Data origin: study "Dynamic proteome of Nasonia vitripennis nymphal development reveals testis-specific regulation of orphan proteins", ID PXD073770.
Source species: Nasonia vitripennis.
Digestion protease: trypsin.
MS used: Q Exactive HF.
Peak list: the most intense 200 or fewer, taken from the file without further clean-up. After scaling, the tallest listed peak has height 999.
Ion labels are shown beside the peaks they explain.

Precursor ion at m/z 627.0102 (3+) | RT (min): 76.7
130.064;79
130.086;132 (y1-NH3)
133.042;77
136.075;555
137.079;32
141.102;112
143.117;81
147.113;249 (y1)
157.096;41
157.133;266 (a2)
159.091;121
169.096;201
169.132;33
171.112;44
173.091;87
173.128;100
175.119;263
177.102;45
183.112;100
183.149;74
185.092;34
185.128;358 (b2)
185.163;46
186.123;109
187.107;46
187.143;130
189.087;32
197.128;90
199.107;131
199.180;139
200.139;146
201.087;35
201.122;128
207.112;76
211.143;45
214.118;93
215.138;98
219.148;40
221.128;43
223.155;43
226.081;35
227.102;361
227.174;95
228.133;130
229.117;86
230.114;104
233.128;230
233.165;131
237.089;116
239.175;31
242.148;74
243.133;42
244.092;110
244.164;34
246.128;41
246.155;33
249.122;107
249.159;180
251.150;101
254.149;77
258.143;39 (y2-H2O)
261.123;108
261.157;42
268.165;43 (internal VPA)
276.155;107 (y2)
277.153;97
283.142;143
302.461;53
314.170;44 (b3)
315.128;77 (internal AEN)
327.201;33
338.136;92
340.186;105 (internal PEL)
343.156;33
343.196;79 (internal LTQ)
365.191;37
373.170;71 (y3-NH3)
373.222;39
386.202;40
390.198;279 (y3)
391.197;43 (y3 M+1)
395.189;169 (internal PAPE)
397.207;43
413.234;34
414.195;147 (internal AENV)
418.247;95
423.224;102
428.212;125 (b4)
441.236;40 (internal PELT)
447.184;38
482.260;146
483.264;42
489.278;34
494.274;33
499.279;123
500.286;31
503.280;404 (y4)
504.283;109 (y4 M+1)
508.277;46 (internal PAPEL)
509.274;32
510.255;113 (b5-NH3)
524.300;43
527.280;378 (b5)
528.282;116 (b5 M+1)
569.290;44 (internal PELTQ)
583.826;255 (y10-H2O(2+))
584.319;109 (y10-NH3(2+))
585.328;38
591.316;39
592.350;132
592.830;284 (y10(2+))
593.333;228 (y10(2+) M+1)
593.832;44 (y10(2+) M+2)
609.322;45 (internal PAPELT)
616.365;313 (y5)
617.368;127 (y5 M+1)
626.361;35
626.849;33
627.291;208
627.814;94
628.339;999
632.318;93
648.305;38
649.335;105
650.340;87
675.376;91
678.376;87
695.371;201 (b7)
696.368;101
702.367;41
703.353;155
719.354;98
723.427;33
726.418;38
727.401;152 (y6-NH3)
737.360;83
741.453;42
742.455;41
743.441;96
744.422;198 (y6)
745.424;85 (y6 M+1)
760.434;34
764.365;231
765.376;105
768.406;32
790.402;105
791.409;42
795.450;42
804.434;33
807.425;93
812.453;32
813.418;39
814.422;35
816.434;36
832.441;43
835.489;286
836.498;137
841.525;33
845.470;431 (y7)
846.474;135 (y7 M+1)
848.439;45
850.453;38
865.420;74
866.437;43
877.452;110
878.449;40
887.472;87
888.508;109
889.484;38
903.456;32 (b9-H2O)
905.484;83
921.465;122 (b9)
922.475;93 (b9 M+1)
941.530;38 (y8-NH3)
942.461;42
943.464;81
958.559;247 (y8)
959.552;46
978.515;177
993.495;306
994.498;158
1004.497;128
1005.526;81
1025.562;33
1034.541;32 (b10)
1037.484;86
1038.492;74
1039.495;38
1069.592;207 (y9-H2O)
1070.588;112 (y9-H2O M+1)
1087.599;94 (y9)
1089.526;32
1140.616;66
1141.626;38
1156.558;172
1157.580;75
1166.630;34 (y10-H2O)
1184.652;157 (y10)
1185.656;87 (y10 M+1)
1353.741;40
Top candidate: LAENVPAPELTQIINEK (prob. 99%)
Calculated mass: 1878.0098 Da
Mass error: -0.6 ppm
Share of listed intensity explained: 35%
Bond coverage: 14 of 16
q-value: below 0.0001
From protein: Protein disulfide-isomerase A6 homolog (100113567, A0A7M7LJ81)
Protein positions: 268-284
Observed mass: 1878.009 Da
Residues the ladder does not order: L1-A2, P6-A7